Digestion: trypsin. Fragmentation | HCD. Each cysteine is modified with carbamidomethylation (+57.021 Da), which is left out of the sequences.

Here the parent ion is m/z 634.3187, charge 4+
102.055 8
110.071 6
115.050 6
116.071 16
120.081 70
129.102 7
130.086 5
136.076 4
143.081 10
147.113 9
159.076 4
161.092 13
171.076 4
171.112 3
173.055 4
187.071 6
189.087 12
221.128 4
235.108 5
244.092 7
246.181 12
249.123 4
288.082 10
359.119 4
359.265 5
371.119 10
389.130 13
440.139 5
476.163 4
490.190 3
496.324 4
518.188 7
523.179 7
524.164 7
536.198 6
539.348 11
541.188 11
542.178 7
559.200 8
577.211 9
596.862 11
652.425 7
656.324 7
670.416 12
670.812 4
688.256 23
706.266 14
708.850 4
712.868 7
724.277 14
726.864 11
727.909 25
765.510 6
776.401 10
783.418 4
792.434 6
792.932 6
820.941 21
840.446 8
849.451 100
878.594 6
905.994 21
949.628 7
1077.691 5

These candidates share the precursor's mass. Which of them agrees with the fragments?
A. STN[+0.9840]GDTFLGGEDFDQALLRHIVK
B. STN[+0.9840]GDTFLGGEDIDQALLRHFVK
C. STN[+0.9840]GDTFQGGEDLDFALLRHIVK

Option A.

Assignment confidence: near certain, 99%
Annotation: 147.113 = y1+, 246.181 = y2+, 359.265 = y3+, 496.324 = y4+, 652.425 = y5+, 765.510 = y6+, 878.594 = y7+, 949.628 = y8+, 1077.691 = y9+, 539.348 = y9++, 596.862 = y10++, 727.909 = y12++, 792.434 = y13++, 820.941 = y14++, 849.451 = y15++, 905.994 = y16++, 189.087 = b2+, 476.163 = b5+, 577.211 = b6+, 724.277 = b7+, 129.102 = y1-H2O+, 130.086 = y1-NH3+, 783.418 = y13-H2O++, 840.446 = y15-H2O++, 171.076 = b2-H2O+, 559.200 = b6-H2O+, 706.266 = b7-H2O+, 161.092 = a2+, 115.050 = int. GG, 159.076 = int. GE-CO, 171.112 = int. LG, 173.055 = int. N[+0.9840]G, 187.071 = int. GE, 221.128 = int. TF-CO, 244.092 = int. DQ, 249.123 = int. TF, 288.082 = int. N[+0.9840]GD, 359.119 = int. GGED, 389.130 = int. TN[+0.9840]GD, 102.055 = Imm-E, 110.071 = Imm-H, 120.081 = Imm-F, 792.932 = y13++ isotope